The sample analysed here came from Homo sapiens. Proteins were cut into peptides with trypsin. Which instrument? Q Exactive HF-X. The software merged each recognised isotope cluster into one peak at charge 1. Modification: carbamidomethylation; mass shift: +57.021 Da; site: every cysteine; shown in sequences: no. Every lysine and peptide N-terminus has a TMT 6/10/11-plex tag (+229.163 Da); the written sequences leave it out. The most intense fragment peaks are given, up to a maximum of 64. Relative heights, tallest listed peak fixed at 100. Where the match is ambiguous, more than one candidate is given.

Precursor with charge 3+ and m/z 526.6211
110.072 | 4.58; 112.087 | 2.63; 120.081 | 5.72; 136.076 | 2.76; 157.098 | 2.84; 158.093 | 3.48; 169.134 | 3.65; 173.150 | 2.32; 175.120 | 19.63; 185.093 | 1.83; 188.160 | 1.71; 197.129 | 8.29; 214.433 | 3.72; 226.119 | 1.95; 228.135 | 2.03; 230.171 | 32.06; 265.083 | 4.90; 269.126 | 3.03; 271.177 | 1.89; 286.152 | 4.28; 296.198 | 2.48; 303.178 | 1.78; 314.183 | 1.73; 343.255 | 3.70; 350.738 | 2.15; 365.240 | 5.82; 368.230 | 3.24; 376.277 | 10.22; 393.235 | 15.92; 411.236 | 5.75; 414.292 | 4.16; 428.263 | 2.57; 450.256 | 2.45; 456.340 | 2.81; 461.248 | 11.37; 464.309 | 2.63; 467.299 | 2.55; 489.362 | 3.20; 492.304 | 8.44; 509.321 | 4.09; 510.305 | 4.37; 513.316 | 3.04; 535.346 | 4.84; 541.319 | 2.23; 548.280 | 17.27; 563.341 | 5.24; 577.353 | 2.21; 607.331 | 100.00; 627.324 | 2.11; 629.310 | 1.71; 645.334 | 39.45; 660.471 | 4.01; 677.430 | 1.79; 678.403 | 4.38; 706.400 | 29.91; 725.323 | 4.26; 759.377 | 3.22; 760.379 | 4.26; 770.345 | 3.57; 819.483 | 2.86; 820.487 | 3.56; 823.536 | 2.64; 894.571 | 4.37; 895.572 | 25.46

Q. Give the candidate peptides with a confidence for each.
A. YVDVLNPSGTQR
Confidence: near certain, 99%

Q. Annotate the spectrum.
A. y1 at 175.12, y2 at 303.18, y4 at 461.25, y5 at 548.28, y6 at 645.33, y7 at 759.38, b1 at 393.24, b2 at 492.30, b3 at 607.33, b4 at 706.40, b5 at 819.48, y1-NH3 at 158.09, y2-NH3 at 286.15, y6-H2O at 627.32, a1 at 365.24, a2 at 464.31, a4 at 678.40, int(PS-CO) at 157.10, int(PS) at 185.09, int(LN) at 228.14, imm(R-NH3) at 112.09, imm(Y) at 136.08, intact tag at 230.17

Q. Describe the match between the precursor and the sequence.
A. The theoretical value, m/z 526.6210, yields a relative error of +0.2 ppm.